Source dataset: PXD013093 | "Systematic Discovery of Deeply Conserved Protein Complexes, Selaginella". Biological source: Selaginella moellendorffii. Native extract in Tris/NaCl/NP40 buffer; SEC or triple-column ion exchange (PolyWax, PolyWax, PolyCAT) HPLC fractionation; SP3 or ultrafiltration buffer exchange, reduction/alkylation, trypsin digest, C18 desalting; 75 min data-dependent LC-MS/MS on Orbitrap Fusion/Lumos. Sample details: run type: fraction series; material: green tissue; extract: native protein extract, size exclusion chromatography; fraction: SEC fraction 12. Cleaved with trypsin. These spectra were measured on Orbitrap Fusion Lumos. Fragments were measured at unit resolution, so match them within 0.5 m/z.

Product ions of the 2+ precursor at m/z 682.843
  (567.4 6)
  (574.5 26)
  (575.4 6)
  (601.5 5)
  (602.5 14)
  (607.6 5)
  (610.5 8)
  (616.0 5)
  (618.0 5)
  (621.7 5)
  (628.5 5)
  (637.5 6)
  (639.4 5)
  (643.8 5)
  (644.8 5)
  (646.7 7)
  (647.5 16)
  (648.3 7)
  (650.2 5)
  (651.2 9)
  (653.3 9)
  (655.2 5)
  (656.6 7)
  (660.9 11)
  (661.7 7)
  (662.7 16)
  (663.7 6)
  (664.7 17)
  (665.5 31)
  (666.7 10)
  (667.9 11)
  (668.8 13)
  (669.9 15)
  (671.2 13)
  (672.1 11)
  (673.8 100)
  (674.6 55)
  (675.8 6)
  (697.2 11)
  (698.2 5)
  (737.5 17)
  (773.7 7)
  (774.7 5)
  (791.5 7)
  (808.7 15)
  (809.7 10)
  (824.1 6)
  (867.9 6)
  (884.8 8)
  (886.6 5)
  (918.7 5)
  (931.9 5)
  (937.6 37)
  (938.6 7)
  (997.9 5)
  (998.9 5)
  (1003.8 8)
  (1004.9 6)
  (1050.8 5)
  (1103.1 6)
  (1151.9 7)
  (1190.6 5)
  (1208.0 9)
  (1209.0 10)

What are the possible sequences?
VNTIEAYGDINR - very high

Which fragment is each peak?
| m/z | ion |
|---|---|
| 574.5 | y5 |
| 575.4 | y5 iso1 |
| 610.5 | b6-H2O |
| 628.5 | b6 |
| 673.8 | parent-H2O++ |
| 737.5 | y6 |
| 773.7 | b7-H2O |
| 774.7 | b7-H2O iso1 |
| 808.7 | y7 |
| 809.7 | y7 iso1 |
| 937.6 | y8 |
| 938.6 | y8 iso1 |
| 1050.8 | y9 |
| 1190.6 | b11 |

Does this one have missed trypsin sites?
Count: 0.